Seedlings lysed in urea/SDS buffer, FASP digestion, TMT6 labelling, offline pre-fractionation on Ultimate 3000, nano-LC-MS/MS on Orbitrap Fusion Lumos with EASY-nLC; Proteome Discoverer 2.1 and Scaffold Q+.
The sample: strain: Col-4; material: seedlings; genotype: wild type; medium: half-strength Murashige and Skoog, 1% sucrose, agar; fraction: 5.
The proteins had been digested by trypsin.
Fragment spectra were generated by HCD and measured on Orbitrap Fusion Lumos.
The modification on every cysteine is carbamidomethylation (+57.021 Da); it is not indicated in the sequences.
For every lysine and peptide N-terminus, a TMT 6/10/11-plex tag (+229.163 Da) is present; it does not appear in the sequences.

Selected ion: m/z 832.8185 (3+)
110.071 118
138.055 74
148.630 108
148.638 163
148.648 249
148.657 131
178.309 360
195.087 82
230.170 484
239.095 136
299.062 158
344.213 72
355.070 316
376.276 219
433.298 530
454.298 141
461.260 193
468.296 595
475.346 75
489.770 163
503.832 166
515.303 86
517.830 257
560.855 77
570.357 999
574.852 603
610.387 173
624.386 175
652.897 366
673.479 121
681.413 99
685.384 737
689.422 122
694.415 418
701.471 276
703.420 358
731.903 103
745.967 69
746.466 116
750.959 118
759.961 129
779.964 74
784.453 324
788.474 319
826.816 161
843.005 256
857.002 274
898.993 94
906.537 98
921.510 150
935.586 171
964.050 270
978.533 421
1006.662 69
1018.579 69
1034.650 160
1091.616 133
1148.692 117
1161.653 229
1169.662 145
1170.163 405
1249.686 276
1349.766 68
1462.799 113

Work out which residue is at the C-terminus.
The residue is lysine (K).

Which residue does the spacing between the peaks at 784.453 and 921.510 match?
For a gap of 137.057, the match is histidine (H), with residue mass 137.059.

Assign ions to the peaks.
376.276 y1
433.298 y2
570.357 y3
685.384 y4
784.453 y5
921.510 y6
461.260 y6++
978.533 y7
489.770 y7++
1091.616 y8
1249.686 y10
1462.799 y12
731.903 y12++
344.213 b1
701.471 b2
935.586 b4
468.296 b4++
1034.650 b5
517.830 b5++
1148.692 b6
574.852 b6++
624.386 b7++
652.897 b8++
703.420 b9++
759.961 b10++
788.474 b11++
857.002 b12++
906.537 b13++
964.050 b14++
694.415 b9-H2O++
750.959 b10-H2O++
779.964 b11-NH3++
673.479 a2
1006.662 a5
826.816 prec-H2O+++
195.087 GH internal
110.071 H immonium
230.170 cleaved tag

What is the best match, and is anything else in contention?
NKPHVNVGTIGHVDHGK
Conf.: very high

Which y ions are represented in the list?
y1, y2, y3, y4, y5, y6, y7, y8, y10 and y12.